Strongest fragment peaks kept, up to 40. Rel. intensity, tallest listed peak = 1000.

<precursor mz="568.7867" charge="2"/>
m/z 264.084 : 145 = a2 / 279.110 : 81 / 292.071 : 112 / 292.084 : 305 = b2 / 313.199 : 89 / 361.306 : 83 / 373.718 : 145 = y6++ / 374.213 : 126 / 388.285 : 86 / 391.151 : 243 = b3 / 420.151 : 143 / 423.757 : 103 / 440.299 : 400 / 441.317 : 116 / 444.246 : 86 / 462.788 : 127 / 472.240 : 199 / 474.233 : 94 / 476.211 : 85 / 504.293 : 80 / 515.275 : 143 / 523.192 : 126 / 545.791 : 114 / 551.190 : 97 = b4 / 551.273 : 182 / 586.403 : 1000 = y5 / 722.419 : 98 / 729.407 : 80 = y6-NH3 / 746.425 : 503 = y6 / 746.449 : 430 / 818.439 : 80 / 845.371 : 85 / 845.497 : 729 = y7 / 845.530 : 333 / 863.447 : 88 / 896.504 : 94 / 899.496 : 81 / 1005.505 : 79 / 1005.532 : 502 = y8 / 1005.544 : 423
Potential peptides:
#1 MC(+57.02)VC(+57.02)PTLKK: 99%
Modified residues: carbamidomethylation on C2 and carbamidomethylation on C4
Molecular formula: C47H85N13O13S3
Explained intensity: 46%
Bonds covered: 4 of 8
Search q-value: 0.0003
Source protein: 2S seed storage protein 5 (SESA5, Q9FH31)
Taxon: Arabidopsis thaliana
Precursor neutral mass: 1135.559 Da

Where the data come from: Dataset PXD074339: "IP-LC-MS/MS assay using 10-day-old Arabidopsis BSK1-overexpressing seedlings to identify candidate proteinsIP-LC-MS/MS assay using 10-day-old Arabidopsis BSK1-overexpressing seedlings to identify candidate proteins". The specimen is from Arabidopsis thaliana. Conditions of this sample: material: seedlings; time: 10 days; extract: anti-GFP immunoprecipitation. Enzyme: trypsin. The mass spectrometer used was timsTOF Pro, with CID as the fragmentation method.